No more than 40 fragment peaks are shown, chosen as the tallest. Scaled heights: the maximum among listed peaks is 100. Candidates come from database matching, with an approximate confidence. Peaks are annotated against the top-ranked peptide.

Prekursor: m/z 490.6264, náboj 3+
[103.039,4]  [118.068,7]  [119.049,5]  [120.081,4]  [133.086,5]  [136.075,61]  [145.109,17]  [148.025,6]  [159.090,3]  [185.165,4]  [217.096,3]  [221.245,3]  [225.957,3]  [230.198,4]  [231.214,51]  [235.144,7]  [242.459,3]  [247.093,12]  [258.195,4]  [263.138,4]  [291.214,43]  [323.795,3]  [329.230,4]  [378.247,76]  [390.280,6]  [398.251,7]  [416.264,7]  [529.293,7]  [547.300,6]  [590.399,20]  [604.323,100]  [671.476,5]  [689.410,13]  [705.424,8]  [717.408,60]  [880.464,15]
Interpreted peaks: 136.075 -> imm Y | 145.109 -> intact tag | 230.198 -> a1 | 235.144 -> internal YV-CO | 258.195 -> b1 | 263.138 -> internal YV | 291.214 -> y1 | 329.230 -> b2 | 378.247 -> y2 | 398.251 -> b3-H2O | 416.264 -> b3 | 529.293 -> b4-H2O | 547.300 -> b4 | 590.399 -> y4 | 604.323 -> b5 | 689.410 -> a6 | 717.408 -> b6 | 880.464 -> b7
Call: [iTRAQ4plex]-IASMGIYVISK[iTRAQ4plex]
Confidence: 99%
Alternative assignments: n/a
Molecular formula: C62[13C]6H116N14[15N]2O17S | Mass error: +0.5 ppm | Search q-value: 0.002 | Measured neutral mass: 1468.857 Da | Order taken from the database: V8-I9

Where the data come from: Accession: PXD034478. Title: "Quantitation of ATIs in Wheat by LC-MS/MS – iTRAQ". Organisms in this study: Triticum aestivum and Triticum turgidum subsp. durum. Amylase/trypsin inhibitors (ATIs) were silenced in common wheat (Bobwhite, by RNAi) and durum wheat (Svevo, by CRISPR-Cas9 editing), and controls and silenced lines were compared by several LC-MS/MS quantitation approaches. In this iTRAQ dataset each durum or common wheat repetition combined the control cultivar (two channels) and one silenced line (two channels) in a 4-plex, fractionated into 12 high-pH fractions. Sample details: material: wholemeal flour (grain); extract: total extractable protein (50% 1-propanol, Tris-HCl, DTT), tryptic peptides; itraq mix: control cultivar (114, 116) and ATI-silenced line (115, 117). Proteolysis: trypsin. Instrument = Q Exactive HF.